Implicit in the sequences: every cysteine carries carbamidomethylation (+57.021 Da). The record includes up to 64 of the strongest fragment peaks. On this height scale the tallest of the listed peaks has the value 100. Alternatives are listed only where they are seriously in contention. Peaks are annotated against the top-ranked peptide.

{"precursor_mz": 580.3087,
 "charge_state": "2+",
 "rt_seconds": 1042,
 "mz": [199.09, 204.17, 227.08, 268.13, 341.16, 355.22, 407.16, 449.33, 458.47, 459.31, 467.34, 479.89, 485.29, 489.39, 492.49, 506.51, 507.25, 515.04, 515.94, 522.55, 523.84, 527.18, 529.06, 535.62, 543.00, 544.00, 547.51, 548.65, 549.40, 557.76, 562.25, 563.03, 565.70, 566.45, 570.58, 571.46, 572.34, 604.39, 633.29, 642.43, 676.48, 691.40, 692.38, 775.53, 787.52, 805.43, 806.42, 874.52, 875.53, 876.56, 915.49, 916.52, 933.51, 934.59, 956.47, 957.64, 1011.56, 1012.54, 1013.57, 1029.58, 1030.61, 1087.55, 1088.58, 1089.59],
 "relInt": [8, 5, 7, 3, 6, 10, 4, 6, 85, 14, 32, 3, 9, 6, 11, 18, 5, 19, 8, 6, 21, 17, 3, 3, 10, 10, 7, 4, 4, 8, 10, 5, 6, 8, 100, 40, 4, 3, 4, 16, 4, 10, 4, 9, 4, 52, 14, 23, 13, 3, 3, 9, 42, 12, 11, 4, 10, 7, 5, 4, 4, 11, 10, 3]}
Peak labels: 458.47: y8-18^2; 805.43: y7; 933.51: y8; 467.34: y8^2; 523.84: y9^2; 527.18: y5; 642.43: y6; 806.42: y7 M+1; 934.59: y8 M+1; 956.47: b8; 355.22: b3; 916.52: y8-17; 227.08: b2; 341.16: y3; 204.17: y2; 957.64: b8 M+1; 1029.58: y9-17; 633.29: b5; 787.52: y7-18; 915.49: y8-18
Peptide: LLQYDSVHGK 99%
PTMs: none | Monoisotopic mass: 1158.6033 Da | Mass error: -0.4 ppm | Matched intensity: 44% | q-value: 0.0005 | From protein: Glyceraldehyde-3-phosphate dehydrogenase 1 (gapA, P09124) | Location: 44-53 | Protein's organism: Bacillus subtilis | Neutral mass: 1158.603 Da | Order not fixed by the main ion series: S6-V7, G9-K10

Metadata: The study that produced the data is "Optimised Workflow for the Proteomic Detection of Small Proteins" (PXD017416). Taxon: Bacillus subtilis subsp. subtilis str. 168. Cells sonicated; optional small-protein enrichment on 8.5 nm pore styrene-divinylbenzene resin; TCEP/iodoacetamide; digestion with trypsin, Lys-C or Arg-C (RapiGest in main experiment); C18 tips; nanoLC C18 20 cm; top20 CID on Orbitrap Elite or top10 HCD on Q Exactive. The sample: strain: 168 trp+; material: cells (intracellular proteins); extract: Lys-C digest; method: LTQ Orbitrap Elite, CID. Digestion enzyme: trypsin. The technique used to fragment the peptides was CID. Expect fragment mass errors of up to 0.5 m/z.